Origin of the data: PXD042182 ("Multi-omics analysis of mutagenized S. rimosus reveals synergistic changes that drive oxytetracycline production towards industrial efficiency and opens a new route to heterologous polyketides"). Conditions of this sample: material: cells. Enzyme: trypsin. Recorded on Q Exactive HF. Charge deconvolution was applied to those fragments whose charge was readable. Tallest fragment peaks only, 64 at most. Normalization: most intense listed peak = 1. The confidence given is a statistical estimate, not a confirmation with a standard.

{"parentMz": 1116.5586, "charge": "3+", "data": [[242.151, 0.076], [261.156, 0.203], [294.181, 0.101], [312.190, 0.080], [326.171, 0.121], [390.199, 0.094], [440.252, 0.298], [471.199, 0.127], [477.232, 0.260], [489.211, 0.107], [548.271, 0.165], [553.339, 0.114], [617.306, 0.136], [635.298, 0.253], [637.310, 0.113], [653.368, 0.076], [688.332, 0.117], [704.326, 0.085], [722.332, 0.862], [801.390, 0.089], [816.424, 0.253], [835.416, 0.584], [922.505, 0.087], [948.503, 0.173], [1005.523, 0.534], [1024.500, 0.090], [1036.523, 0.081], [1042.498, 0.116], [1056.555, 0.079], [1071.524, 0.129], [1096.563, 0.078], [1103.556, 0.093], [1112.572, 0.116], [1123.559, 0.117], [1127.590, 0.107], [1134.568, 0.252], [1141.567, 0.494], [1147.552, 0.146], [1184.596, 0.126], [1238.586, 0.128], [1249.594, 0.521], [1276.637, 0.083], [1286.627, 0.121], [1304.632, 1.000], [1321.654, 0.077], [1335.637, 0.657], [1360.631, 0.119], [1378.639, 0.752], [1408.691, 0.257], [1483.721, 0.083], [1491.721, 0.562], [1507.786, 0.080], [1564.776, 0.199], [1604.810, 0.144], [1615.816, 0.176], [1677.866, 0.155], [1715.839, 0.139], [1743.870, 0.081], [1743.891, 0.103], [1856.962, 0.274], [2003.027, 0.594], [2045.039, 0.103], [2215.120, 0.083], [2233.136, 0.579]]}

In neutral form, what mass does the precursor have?
The m/z less the proton mass (1.00728), all multiplied by 3, is 3346.654 Da.

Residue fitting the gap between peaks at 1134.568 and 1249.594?
The two peaks differ by 115.026; this matches aspartate (D), residue mass 115.027.

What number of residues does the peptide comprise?
33 residues long.

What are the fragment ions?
[(242.151, "internal LQ"), (261.156, "y3"), (294.181, "internal PTL-H2O"), (312.190, "internal PTL"), (390.199, "y4"), (440.252, "internal PTLQ"), (471.199, "b5-H2O"), (477.232, "y5"), (489.211, "b5"), (548.271, "y6"), (553.339, "internal PTLQL"), (617.306, "b6"), (635.298, "y7"), (704.326, "y8-H2O"), (722.332, "y8"), (801.390, "b8"), (835.416, "y9"), (948.503, "y10"), (1005.523, "y11"), (1042.498, "b11"), (1123.559, "b12-H2O"), (1134.568, "y12"), (1141.567, "b12"), (1249.594, "y13"), (1276.637, "a13"), (1286.627, "b13-H2O"), (1304.632, "b13"), (1360.631, "y14-H2O"), (1378.639, "y14"), (1491.721, "y15"), (1604.810, "y16"), (1615.816, "b16"), (1715.839, "y17-NH3"), (1743.870, "b17"), (1856.962, "b18")]

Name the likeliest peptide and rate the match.
SGGTWKPSPGSVYPTLQLLEDEGLISSASEGGK
Confidence: 99%
Close rivals: none